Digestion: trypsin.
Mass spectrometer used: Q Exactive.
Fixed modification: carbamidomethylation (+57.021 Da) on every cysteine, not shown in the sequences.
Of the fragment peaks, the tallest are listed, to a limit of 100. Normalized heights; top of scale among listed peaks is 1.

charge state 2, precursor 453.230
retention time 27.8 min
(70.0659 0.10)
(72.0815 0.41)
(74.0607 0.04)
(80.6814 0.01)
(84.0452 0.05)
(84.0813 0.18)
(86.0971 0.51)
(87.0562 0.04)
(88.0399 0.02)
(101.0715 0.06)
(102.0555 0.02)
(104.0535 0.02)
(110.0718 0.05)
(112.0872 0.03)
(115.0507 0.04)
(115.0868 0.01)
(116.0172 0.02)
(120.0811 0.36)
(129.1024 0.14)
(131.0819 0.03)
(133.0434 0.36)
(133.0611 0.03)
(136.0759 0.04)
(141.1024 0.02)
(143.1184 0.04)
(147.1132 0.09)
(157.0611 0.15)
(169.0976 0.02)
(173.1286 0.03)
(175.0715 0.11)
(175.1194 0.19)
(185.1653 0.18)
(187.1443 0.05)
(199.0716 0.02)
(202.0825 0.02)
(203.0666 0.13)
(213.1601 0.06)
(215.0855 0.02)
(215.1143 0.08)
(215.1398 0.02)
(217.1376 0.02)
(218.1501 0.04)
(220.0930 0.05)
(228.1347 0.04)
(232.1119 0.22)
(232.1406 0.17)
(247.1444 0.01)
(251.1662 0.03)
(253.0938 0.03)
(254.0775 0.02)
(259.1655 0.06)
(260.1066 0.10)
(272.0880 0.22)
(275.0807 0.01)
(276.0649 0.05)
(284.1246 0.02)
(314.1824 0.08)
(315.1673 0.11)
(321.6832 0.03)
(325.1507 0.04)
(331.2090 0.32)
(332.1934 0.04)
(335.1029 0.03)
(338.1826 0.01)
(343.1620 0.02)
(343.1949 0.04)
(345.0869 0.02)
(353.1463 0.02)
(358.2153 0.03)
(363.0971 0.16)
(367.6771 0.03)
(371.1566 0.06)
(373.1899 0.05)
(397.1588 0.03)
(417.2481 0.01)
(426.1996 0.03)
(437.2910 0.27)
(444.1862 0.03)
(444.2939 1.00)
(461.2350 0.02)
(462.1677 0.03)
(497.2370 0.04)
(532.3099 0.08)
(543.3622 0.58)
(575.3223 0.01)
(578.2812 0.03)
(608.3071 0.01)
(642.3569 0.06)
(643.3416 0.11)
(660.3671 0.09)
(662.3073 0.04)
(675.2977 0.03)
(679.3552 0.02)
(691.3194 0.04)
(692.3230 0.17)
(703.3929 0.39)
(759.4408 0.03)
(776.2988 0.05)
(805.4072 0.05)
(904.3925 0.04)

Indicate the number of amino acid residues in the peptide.
8 residues in total.

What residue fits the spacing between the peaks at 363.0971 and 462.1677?
A gap of 99.0706 fits valine (V), residue mass 99.0684.

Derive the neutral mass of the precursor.
First m/z − 1.00728, then × 2: 904.445 Da.

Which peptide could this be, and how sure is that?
{"SDCVIVGR": "very strong, 99%"}

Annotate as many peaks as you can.
175.1194 [y1] | 232.1406 [y2] | 331.2090 [y3] | 444.2939 [y4] | 543.3622 [y5] | 703.3929 [y6] | 203.0666 [b2] | 363.0971 [b3] | 462.1677 [b4] | 215.1143 [y2-NH3] | 314.1824 [y3-NH3] | 345.0869 [b3-H2O] | 175.0715 [a2] | 335.1029 [a3] | 185.1653 [int(VI-CO)] | 213.1601 [int(VI)] | 232.1119 [int(CV-CO)] | 260.1066 [int(CV)] | 276.0649 [int(DC)] | 373.1899 [int(CVI)] | 72.0815 [imm(V)] | 86.0971 [imm(L/I)] | 88.0399 [imm(D)] | 112.0872 [imm(R-NH3)] | 133.0434 [imm(C(cam))]
Another precursor seems to contribute: FVQSLNAK (2+), giving 147.1132 [y1] | 218.1501 [y2] | 247.1444 [b2] | 332.1934 [y3] | 532.3099 [y5] | 575.3223 [b5] | 660.3671 [y6] | 759.4408 [y7]